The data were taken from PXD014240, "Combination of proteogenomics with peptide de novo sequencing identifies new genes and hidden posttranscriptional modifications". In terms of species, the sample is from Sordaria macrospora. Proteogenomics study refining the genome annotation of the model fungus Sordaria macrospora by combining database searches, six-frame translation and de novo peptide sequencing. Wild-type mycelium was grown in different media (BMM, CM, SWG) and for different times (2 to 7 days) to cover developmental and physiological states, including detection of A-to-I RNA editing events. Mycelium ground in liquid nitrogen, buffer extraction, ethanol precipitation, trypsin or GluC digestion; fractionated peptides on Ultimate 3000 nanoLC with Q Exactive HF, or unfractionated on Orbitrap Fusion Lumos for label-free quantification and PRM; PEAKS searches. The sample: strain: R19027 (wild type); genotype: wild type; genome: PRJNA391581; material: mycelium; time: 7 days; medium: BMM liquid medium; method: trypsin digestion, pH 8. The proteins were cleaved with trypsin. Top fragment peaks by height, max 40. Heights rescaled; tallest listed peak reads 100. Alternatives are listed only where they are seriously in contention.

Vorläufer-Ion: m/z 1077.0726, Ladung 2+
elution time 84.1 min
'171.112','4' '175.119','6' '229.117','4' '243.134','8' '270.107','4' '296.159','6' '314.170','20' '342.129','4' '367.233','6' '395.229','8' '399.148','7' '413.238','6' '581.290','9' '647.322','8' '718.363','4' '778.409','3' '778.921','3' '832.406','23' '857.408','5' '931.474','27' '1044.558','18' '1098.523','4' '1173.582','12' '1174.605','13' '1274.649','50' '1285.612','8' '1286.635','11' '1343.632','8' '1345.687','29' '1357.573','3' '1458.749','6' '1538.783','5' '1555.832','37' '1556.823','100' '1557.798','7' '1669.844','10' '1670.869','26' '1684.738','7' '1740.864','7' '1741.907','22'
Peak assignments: 175.119 [y1], 647.322 [y5], 718.363 [y6], 832.406 [y7], 931.474 [y8], 1044.558 [y9], 1274.649 [y11], 1345.687 [y12], 1458.749 [y13], 1555.832 [y14], 778.409 [y14²⁺], 1669.844 [y15], 243.134 [b2], 314.170 [b3], 413.238 [b4], 1538.783 [y14-NH3], 296.159 [b3-H2O], 395.229 [b4-H2O], 581.290 [b6-NH3], 171.112 [int AV]
Candidate peptides:
1. ELAVANPLATEIVNAC(cam)AQLR | 99%
Theoretical neutral mass: 2152.1310 Da | Matched intensity: 53% | Bond coverage: 14 of 19 | Precursor neutral mass: 2152.131 Da